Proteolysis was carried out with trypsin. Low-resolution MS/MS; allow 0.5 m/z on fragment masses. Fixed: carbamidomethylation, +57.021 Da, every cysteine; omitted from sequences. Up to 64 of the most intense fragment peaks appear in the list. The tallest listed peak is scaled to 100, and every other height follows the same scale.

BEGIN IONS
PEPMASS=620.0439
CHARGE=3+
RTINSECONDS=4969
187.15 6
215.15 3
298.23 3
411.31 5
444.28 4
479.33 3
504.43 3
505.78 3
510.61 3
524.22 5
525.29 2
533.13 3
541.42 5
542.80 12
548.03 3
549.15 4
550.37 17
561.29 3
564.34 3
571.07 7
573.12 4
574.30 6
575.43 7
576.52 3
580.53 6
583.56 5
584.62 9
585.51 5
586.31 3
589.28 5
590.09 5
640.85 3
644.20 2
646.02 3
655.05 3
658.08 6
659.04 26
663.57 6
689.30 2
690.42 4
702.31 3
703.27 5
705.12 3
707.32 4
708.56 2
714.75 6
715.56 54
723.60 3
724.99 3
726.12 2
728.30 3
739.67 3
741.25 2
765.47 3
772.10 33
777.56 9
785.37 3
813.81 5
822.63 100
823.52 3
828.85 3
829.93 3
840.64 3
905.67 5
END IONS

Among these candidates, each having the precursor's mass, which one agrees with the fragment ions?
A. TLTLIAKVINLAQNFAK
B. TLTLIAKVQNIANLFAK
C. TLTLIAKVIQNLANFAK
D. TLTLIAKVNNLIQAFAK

C. Matched b and y fragment ions: 11 for A, 11 for B, 16 for C and 9 for D.

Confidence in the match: 0.99
What each peak is:
822.63: y(15)^2
715.56: y(13)^2
772.10: y(14)^2
659.04: y(12)^2
550.37: y(5)
777.56: y(7)
663.57: y(6)
905.67: y(8)
479.33: y(4)
840.64: b(8)
723.60: b(7)-18
655.05: b(12)^2